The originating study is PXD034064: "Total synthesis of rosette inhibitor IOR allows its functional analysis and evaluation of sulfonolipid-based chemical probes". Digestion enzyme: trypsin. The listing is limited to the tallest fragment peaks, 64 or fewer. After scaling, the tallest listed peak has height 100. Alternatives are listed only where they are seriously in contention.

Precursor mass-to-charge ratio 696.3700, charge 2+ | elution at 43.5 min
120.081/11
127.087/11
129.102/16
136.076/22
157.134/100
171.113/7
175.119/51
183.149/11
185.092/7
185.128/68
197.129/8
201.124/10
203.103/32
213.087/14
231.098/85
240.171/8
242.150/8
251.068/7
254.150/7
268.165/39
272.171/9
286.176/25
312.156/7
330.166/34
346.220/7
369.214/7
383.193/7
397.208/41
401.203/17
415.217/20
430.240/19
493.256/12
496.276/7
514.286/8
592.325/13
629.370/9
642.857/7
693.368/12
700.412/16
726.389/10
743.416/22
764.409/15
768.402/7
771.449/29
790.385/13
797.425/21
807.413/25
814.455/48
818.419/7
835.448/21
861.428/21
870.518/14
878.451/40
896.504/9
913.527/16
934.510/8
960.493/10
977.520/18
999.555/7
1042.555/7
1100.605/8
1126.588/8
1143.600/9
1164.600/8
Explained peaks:
- y1, 175.119
- y2, 346.220
- y3, 493.256
- y4, 592.325
- y5, 693.368
- y6, 807.413
- y7, 878.451
- y8, 977.520
- b2, 185.128
- b3, 286.176
- b4, 415.217
- b5, 514.286
- y5-CH4SO, 629.370
- y6-CH4SO, 743.416
- y6-NH3, 790.385
- y7-CH4SO, 814.455
- y7-NH3, 861.428
- y8-CH4SO, 913.527
- y8-NH3, 960.493
- b3-H2O, 268.165
- b4-H2O, 397.208
- b5-H2O, 496.276
- a2, 157.134
- int VA, 171.113
- int TV, 201.124
- int TE-CO, 203.103
- int TE-H2O, 213.087
- int TE, 231.098
- int TEV-H2O, 312.156
- int TEV, 330.166
- int TEVA, 401.203
Leading candidate: AITEVANTVM[+15.9949]K[+43.0058]R (confidence 90%)
Mods: oxidation on M10 and carbamylation on K11
Molecular formula: C57H102N18O20S
Bonds covered: 10 of 11
Protein match: Kinesin motor domain-containing protein (PTSG_00960, F2TXZ8)
Protein positions: 450-461
Precursor neutral mass: 1390.725 Da
Order not fixed by the main ion series: A1-I2